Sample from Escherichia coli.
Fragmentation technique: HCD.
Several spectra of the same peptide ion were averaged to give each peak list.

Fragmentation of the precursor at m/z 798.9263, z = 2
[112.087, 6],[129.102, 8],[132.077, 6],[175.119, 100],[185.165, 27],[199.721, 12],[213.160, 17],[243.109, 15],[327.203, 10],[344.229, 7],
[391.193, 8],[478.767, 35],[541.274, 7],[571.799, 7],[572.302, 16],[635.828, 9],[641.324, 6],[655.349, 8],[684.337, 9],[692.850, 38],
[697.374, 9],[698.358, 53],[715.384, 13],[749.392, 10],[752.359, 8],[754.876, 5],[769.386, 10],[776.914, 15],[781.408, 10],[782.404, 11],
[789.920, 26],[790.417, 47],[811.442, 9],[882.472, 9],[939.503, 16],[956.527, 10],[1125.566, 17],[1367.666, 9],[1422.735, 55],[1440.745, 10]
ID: VINQGEGAIPARTDR 99%
Calculated mass: 1595.8380 Da
Bonds covered: 9 of 14
Residues whose order the peaks leave open: G5-E6, G7-A8, P10-R12, T13-D14
Explained peaks:
* 175.119 = y1
* 391.193 = y3
* 715.384 = y6
* 956.527 = y9
* 478.767 = y9 2+
* 571.799 = y11 2+
* 635.828 = y12 2+
* 692.850 = y13 2+
* 749.392 = y14 2+
* 213.160 = b2
* 327.203 = b3
* 641.324 = b6
* 769.386 = b8
* 882.472 = b9
* 1422.735 = b14
* 697.374 = y6-H2O
* 811.442 = y7-NH3
* 939.503 = y9-NH3
* 1125.566 = y11-NH3
* 1367.666 = y13-NH3
* 684.337 = y13-NH3 2+
* 752.359 = b8-NH3
* 185.165 = a2
* 789.920 = precursor-H2O 2+
* 790.417 = precursor-NH3 2+
* 243.109 = int(NQ)
* 541.274 = int(PARTD)
* 112.087 = R-NH3 immonium